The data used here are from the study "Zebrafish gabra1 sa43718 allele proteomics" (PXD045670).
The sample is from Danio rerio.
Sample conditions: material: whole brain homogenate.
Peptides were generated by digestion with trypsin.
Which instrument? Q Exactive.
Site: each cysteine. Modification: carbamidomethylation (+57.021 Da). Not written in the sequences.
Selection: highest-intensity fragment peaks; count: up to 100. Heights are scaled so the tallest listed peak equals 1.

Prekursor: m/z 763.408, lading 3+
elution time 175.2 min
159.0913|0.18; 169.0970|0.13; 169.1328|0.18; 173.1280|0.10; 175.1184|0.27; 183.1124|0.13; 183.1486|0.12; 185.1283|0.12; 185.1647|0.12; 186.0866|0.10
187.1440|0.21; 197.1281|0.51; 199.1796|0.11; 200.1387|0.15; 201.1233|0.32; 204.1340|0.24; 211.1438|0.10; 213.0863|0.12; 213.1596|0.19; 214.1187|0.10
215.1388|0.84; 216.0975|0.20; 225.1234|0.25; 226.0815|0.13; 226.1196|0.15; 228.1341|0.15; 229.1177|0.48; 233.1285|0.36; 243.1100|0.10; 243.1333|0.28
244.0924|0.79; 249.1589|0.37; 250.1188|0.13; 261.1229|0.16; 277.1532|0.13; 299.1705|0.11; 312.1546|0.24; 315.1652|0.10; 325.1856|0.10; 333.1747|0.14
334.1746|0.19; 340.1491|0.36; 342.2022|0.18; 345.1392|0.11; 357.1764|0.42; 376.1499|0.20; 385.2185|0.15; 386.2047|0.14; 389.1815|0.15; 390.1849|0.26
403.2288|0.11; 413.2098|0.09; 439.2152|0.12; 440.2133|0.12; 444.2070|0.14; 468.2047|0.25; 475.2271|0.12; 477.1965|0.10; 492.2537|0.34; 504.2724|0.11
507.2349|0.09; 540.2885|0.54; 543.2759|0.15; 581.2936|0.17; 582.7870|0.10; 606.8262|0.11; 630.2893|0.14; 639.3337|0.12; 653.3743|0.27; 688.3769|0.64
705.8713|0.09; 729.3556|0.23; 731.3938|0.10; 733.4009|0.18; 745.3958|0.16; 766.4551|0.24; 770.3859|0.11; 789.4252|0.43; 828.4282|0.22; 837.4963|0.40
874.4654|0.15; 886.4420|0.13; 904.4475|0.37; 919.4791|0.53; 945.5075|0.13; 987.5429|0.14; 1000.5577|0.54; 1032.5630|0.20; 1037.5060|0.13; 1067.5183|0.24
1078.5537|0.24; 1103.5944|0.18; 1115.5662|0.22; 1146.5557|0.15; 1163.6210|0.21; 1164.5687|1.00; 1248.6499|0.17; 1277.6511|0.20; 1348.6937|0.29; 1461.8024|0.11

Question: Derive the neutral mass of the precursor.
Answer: Using (m/z − 1.00728) × 3, the mass is 2287.202 Da.

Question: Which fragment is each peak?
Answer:
215.1388: a2
225.1234: b2-H2O
243.1333: b2
299.1705: internal LAN
340.1491: b3-H2O
342.2022: internal LVE
357.1764: internal LDQ
385.2185: y3-H2O
386.2047: y3-NH3
403.2288: y3
468.2047: b4-H2O
540.2885: y4
581.2936: b5-H2O
639.3337: y10++
653.3743: y5
731.3938: y12++
766.4551: y6
837.4963: y7
1000.5577: y8
1163.6210: y9
1277.6511: y10
1348.6937: y11
1461.8024: y12

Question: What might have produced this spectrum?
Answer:
  ELDQLVELANYYALLHQQK (90%)